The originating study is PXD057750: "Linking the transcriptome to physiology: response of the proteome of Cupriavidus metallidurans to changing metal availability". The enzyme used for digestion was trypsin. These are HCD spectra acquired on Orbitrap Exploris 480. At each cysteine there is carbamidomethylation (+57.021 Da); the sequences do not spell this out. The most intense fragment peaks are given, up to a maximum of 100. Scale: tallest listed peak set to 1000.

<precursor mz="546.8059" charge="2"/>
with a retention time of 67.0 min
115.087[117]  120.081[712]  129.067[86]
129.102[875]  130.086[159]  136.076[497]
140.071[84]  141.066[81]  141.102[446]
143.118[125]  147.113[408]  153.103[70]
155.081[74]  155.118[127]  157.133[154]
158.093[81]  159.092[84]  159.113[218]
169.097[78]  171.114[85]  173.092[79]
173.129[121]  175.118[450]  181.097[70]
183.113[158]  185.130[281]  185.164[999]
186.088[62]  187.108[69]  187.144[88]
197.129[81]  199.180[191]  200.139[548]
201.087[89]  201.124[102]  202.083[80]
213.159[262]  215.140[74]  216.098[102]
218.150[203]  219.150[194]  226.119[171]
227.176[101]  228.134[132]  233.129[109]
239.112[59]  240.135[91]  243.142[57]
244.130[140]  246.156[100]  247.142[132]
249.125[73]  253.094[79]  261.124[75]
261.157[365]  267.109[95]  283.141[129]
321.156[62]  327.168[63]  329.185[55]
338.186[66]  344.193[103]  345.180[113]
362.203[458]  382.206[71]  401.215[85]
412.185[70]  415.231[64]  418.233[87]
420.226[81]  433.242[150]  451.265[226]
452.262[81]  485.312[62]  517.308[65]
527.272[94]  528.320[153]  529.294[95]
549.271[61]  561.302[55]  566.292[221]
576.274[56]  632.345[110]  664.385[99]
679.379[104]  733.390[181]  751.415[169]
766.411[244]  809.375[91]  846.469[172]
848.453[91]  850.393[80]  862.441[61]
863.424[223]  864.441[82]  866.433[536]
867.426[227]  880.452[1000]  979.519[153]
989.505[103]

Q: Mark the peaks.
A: 175.12 y1; 338.19 y2; 451.27 y3; 566.29 y4; 679.38 y5; 766.41 y6; 880.45 y7; 979.52 y8; 213.16 b2; 158.09 y1-NH3; 321.16 y2-NH3; 549.27 y4-NH3; 862.44 y7-H2O; 863.42 y7-NH3; 185.16 a2; 136.08 immonium Y

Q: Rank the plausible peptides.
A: {"LVNSIDLYR": "confident, 99%"}

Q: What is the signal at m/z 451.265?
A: The ion at m/z 451.265 is y3, corresponding to the last 3 residues (LYR), charge 1+.